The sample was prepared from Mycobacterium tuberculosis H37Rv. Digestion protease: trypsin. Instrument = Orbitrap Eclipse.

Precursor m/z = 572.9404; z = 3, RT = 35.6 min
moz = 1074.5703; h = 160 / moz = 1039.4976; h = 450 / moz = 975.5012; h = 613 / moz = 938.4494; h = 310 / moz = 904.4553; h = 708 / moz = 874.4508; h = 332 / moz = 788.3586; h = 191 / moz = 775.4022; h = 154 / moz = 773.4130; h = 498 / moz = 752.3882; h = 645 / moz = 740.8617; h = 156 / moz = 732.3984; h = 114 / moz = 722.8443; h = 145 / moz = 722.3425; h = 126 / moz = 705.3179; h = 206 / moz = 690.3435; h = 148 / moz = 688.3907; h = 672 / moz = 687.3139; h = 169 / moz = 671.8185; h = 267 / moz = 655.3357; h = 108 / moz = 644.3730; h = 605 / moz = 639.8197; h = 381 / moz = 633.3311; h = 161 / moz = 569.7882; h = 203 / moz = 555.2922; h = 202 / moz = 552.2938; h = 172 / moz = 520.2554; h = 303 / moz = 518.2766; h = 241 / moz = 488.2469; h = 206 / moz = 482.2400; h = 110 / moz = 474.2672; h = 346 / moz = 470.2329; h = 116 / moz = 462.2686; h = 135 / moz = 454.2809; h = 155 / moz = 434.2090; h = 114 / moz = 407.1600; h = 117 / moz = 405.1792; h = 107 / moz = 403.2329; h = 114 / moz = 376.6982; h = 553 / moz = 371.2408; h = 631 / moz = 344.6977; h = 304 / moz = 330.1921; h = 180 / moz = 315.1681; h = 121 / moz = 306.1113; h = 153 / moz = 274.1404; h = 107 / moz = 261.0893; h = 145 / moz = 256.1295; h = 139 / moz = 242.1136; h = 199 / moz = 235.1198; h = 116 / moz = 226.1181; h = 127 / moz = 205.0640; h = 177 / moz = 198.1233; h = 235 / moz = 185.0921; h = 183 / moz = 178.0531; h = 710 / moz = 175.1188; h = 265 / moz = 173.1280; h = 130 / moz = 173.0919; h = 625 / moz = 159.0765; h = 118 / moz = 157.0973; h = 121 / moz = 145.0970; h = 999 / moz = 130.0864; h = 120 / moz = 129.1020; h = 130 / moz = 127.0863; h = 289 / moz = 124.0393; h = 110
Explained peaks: 145.0970 -> a2; 173.0919 -> b2; 175.1188 -> y1; 256.1295 -> b3-H2O; 274.1404 -> b3; 306.1113 -> internal TGM(ox); 344.6977 -> y6-CH4SO^2; 371.2408 -> y3; 376.6982 -> y6^2; 405.1792 -> internal TGM(ox)V; 407.1600 -> internal TTGM(ox); 454.2809 -> y4-CH4SO; 518.2766 -> y4; 520.2554 -> y9^2; 569.7882 -> y10^2; 639.8197 -> y12-CH4SO^2; 655.3357 -> y5; 671.8185 -> y12^2; 688.3907 -> y6-CH4SO; 690.3435 -> y13-CH4SO^2; 722.3425 -> y13^2; 722.8443 -> y13^2 13C; 752.3882 -> y6; 874.4508 -> y8-CH4SO; 938.4494 -> y8; 975.5012 -> y9-CH4SO; 1039.4976 -> y9; 1074.5703 -> y10-CH4SO
Assignment: TATTGM(ox)VTGEPHM(ox)PVR
Posterior probability: 0.99
Chemical formula: C70H117N21O25S2
Monoisotopic mass: 1715.7971 Da
Explained intensity: 55%
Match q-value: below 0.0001
From protein: Putative ligase Rv1013 (pks16, O05598)
Location: 14-29
Residues the ladder does not order: T1-A2, G5-M6, G9-E10, P14-V15